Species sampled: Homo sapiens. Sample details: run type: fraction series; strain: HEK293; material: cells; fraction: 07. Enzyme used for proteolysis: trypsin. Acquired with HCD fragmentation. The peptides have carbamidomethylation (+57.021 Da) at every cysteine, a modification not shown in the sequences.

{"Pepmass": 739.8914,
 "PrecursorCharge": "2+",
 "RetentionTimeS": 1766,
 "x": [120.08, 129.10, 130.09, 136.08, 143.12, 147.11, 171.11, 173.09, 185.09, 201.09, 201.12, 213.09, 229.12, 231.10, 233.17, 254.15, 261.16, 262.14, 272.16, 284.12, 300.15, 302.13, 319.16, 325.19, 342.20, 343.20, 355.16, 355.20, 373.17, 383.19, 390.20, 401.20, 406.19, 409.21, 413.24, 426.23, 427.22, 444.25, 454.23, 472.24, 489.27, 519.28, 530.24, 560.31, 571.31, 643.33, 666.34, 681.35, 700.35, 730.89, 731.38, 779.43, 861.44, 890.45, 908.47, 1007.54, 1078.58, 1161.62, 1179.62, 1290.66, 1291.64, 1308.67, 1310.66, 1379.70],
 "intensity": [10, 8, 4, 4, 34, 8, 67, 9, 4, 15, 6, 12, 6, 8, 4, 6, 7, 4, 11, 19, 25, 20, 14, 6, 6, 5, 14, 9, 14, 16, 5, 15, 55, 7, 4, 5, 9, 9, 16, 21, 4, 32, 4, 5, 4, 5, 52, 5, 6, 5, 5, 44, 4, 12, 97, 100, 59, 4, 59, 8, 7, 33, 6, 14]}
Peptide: VAETAVQ[Deamidated]LFISGDK
Probability correct: 0.99
Other possibilities: nothing close
Molecular formula: C66H107N15O23; Precursor mass error: +1.2 ppm; Bond coverage: 13 of 13; Taxon: Homo sapiens; Residues whose order the peaks leave open: none
Annotation: imm. F at 120.08, y1-H2O at 129.10, y1-NH3 at 130.09, a2 at 143.12, y1 at 147.11, b2 at 171.11, TA internal at 173.09, AE internal at 201.09, IS internal at 201.12, ET-H2O internal at 213.09, VQ[Deamidated] internal at 229.12, ET internal at 231.10, LF-CO internal at 233.17, LF internal at 261.16, y2 at 262.14, a3 at 272.16, b3 at 300.15, y3-NH3 at 302.13, y3 at 319.16, VQ[Deamidated]L internal at 342.20, AETA internal at 373.17, b4-H2O at 383.19, Q[Deamidated]LF internal at 390.20, b4 at 401.20, y4 at 406.19, AVQ[Deamidated]L internal at 413.24, a5 at 444.25, b5-H2O at 454.23, b5 at 472.24, VQ[Deamidated]LF internal at 489.27, y5 at 519.28, b6 at 571.31, y6 at 666.34, y13-H2O++ at 681.35, b7 at 700.35, p-H2O++ at 730.89, p-NH3++ at 731.38, y7 at 779.43, y8-H2O at 890.45, y8 at 908.47, y9 at 1007.54, y10 at 1078.58, y11-H2O at 1161.62, y11 at 1179.62, y12-H2O at 1290.66, y12-NH3 at 1291.64, y12 at 1308.67, y13 at 1379.70